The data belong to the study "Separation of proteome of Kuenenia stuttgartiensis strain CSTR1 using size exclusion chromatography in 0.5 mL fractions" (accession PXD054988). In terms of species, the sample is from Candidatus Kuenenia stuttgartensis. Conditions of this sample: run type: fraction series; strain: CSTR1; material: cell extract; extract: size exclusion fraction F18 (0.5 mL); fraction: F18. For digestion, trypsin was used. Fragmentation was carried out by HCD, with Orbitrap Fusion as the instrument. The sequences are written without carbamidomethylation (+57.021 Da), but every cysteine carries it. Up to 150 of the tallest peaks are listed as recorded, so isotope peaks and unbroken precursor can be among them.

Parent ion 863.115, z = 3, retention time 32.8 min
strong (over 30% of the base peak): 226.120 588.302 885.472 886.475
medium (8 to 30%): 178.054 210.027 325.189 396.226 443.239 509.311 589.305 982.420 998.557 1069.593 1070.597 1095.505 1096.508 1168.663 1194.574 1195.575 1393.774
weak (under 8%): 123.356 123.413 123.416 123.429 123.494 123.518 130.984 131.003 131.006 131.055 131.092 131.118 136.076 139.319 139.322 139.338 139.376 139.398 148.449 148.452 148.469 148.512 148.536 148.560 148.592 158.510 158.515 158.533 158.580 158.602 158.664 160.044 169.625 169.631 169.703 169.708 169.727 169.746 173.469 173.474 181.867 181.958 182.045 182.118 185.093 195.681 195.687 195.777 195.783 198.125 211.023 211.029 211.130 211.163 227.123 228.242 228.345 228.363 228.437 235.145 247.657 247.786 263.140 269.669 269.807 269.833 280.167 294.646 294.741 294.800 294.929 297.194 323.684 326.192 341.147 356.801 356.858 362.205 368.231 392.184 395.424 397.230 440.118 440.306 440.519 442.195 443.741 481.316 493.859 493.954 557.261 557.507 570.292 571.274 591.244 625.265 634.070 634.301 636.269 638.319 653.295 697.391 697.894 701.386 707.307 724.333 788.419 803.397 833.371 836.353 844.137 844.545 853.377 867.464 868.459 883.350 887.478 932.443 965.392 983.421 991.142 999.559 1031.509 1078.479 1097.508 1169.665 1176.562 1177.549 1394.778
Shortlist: {"VYEFNAEEIVPQVALPSLPENTK": "99%"}
Theoretical neutral mass: 2586.3217 Da
Matched intensity: 70%
From protein: 3-isopropylmalate dehydratase large subunit (leuC, Q1Q122)
Organism: Kuenenia stuttgartiensis
Observed mass: 2586.323 Da
Identified fragments:
mz,ion
362.205,y3
588.302,y5
701.386,y6
788.419,y7
885.472,y8
443.239,y8++
998.557,y9
1069.593,y10
1168.663,y11
1393.774,y13
697.391,y13++
263.140,b2
392.184,b3
653.295,b5
724.333,b6
853.377,b7
982.420,b8
1095.505,b9
1194.574,b10
570.292,y5-H2O
571.274,y5-NH3
867.464,y8-H2O
636.269,b5-NH3
707.307,b6-NH3
836.353,b7-NH3
965.392,b8-NH3
1078.479,b9-NH3
1176.562,b10-H2O
1177.549,b10-NH3
235.145,a2
185.093,int. PS
198.125,int. PQ-CO
226.120,int. PQ
325.189,int. VPQ
341.147,int. PEN
396.226,int. PQVA
442.195,int. PENT
509.311,int. PQVAL
638.319,int. PSLPEN
136.076,imm. Y
227.123,int. PQ isotope
326.192,int. VPQ isotope
397.230,int. PQVA isotope
443.741,y8++ isotope
589.305,y5 isotope
697.894,y13++ isotope
868.459,y8-H2O isotope
886.475,y8 isotope
887.478,y8 2nd isotope
983.421,b8 isotope
999.559,y9 isotope
1070.597,y10 isotope
1096.508,b9 isotope
1097.508,b9 2nd isotope
1169.665,y11 isotope
1195.575,b10 isotope
1394.778,y13 isotope